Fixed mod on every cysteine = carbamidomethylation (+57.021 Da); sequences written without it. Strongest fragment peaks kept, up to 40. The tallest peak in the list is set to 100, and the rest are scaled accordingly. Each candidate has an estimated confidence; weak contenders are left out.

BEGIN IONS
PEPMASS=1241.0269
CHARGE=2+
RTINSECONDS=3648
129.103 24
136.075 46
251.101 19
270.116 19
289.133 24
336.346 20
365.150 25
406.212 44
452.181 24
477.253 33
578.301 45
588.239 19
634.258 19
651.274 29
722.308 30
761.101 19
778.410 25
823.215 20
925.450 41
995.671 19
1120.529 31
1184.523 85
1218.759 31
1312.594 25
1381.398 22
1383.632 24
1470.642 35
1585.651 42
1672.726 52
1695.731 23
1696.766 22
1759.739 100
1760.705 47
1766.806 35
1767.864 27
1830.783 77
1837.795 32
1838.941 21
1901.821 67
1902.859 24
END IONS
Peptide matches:
- GGSYSQAASSDSAQGSDM[Oxidation]SLTACKV [secure, 99%]
Elemental formula: C97H157N29O43S2; Theoretical neutral mass: 2480.0431 Da; Matched intensity: 66%; Bonds covered: 15 of 24
Fragment ions: Y immonium 136.075 | SY internal 251.101 | CK internal 289.133 | b4 365.150 | y3 406.212 | b5 452.181 | y4 477.253 | y5 578.301 | b7-NH3 634.258 | b7 651.274 | b8 722.308 | y7 778.410 | y8 925.450 | y11-CH4SO 1120.529 | y11 1184.523 | y12 1312.594 | y13 1383.632 | y14 1470.642 | y16 1672.726 | y17 1759.739 | y18 1830.783 | y19 1901.821

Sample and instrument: Sampled organism(s): Homo sapiens. Protein extracts digested with trypsin, each sample separated into about 24 fractions, analysed by nanoLC-MS/MS on LTQ Orbitrap Velos or LTQ Orbitrap Elite. Which fragmentation method? HCD.